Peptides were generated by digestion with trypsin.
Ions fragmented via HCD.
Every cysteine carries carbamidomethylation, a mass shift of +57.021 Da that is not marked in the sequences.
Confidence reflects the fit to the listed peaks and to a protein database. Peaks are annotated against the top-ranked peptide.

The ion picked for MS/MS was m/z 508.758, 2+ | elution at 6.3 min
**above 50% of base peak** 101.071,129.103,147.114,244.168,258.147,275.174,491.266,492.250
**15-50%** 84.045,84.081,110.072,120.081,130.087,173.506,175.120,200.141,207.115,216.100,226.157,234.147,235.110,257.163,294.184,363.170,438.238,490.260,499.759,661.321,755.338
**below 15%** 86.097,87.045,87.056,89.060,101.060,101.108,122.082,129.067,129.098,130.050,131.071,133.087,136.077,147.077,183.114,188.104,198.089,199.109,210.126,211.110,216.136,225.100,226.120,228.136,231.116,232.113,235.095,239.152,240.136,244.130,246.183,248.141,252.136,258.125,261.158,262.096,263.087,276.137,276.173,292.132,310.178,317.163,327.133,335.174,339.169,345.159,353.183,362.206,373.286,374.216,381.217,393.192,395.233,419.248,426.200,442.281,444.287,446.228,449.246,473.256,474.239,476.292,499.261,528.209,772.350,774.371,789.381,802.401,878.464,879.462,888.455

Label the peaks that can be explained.
y_1 (147.114) | y_2 (244.168) | y_4 (446.228) | y_6 (661.321) | y_7 (789.381) | y_8 (888.455) | b_2 (228.136) | y_1-H2O (129.103) | y_1-NH3 (130.087) | y_2-H2O (226.157) | y_7-NH3 (772.350) | b_2-H2O (210.126) | b_2-NH3 (211.110) | b_3-NH3 (339.169) | b_4-NH3 (426.200) | b_7-H2O (755.338) | a_1 (101.071) | a_2 (200.141) | imm(Q-NH3) (84.045) | imm(K-NH3) (84.081) | imm(K) (101.108)

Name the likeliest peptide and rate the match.
QVQSQSDPK (99%)

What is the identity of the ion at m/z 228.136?
The ion b_2 gives the peak at m/z 228.136; it corresponds to the first 2 residues (QV), charge 1+.

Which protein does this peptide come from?
Translation machinery-associated protein 46 (TMA46, Q12000), residues 40 to 48.

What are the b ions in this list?
b2.